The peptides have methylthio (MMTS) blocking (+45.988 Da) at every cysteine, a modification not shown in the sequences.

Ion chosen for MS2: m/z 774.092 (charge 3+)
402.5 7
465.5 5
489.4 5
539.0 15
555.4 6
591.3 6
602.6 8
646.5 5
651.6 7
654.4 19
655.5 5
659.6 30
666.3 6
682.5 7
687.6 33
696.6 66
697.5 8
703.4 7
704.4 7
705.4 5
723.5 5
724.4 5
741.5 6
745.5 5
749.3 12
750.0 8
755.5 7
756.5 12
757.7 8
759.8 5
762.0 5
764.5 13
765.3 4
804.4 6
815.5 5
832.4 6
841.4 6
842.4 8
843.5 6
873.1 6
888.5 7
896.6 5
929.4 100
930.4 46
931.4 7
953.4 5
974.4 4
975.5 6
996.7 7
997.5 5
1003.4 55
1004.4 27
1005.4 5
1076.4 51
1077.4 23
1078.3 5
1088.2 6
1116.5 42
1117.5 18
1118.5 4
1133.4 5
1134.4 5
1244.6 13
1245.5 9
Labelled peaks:
703.4 → y7
832.4 → y8
929.4 → y9
1076.4 → y10
539.0 → y10(2+)
659.6 → y12(2+)
555.4 → b5
654.4 → b6
888.5 → b8
1003.4 → b9
1116.5 → b10
1244.6 → b11
696.6 → b12(2+)
687.6 → b12-18(2+)
655.5 → b6+i
930.4 → y9+i
1004.4 → b9+i
1077.4 → y10+i
1117.5 → b10+i
1245.5 → b11+i
Best hit: RGDLLVSFDIKFPETISPSAK (almost certain, 99%)
Mods: none; Theoretical neutral mass: 2319.2474 Da; Share of listed intensity explained: 68%; Cleavages seen: 9 of 20; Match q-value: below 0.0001; Species: Bemisia tabaci; Precursor neutral mass: 2319.254 Da; Order not fixed by the main ion series: R1-L5, S7-F8, T15-K21

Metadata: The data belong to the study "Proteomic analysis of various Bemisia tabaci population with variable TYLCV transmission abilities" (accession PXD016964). Organism of origin: Bemisia tabaci. Recorded for this sample: material: whole adult insects; medium: cotton seedlings. The digestion used trypsin. The experiment used LTQ Orbitrap Velos as its mass spectrometer. MS2 resolution: low (0.5 m/z tolerance).